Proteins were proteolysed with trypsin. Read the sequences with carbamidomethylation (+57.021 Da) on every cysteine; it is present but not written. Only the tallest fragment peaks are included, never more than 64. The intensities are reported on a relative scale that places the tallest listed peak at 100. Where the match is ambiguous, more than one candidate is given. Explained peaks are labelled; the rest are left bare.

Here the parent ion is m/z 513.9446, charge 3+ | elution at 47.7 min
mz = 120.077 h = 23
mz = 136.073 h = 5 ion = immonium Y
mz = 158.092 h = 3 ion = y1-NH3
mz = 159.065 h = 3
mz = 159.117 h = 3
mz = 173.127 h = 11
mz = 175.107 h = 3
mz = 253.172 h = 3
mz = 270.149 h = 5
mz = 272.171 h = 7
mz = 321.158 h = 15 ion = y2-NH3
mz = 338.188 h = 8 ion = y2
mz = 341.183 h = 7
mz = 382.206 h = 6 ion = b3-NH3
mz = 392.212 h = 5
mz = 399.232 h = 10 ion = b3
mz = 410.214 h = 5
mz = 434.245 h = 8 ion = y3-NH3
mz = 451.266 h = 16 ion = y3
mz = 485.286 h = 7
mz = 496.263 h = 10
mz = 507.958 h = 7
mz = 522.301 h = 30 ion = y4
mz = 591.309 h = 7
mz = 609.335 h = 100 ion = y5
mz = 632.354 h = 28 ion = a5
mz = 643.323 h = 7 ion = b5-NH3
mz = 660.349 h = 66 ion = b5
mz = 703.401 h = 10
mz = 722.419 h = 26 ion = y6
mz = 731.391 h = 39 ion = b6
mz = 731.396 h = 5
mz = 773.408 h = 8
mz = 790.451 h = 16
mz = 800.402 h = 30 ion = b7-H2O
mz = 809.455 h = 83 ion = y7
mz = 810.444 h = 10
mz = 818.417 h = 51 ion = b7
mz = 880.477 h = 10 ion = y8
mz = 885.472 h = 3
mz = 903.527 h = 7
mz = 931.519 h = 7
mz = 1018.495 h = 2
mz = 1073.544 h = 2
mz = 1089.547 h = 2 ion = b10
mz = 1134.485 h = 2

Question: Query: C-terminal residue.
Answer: Arginine [R].

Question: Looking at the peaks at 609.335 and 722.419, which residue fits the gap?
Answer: Subtraction gives 113.084, which matches the residue mass of leucine or isoleucine (L/I) (113.084).

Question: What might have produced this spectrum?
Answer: RLENFASLSALYR
How sure: secure